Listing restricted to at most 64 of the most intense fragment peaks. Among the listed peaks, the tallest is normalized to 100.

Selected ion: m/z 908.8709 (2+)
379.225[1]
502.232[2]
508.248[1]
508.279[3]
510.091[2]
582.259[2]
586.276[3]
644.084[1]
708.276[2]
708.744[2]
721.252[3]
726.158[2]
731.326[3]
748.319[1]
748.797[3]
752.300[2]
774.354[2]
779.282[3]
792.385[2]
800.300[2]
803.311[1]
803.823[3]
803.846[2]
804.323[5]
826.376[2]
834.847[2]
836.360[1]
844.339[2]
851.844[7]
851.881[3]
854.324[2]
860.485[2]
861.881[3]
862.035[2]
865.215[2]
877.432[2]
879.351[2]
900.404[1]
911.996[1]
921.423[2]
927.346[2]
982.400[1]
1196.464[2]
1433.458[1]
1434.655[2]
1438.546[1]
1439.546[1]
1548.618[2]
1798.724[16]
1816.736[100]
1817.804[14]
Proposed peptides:
#1 NPGNQAAY[+79.9663]EHFETMK	fairly high
Formula: C75H110N21O28PS | Monoisotopic mass: 1815.7288 Da | Matched intensity: 52% | From protein: Vinculin (VCL, P18206) | Protein's organism: Homo sapiens
Peak identities:
- y4, 508.25
- b6, 582.26
- y6-H2O, 774.35
- y6, 792.39
- y13^2, 803.31
- y14^2, 851.84
- y7, 921.42
- b12, 1438.55
- b12+i, 1439.55
- y12, 1548.62
- prec, 1816.74

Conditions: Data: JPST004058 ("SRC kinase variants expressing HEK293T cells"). The sample derives from Homo sapiens. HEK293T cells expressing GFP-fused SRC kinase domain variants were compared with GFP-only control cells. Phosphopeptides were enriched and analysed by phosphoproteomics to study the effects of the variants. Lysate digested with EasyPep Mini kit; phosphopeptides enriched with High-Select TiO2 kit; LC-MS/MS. The sample: strain: HEK293T; material: cell lysate; extract: TiO2 phosphopeptide enrichment. Enzyme used for proteolysis: trypsin.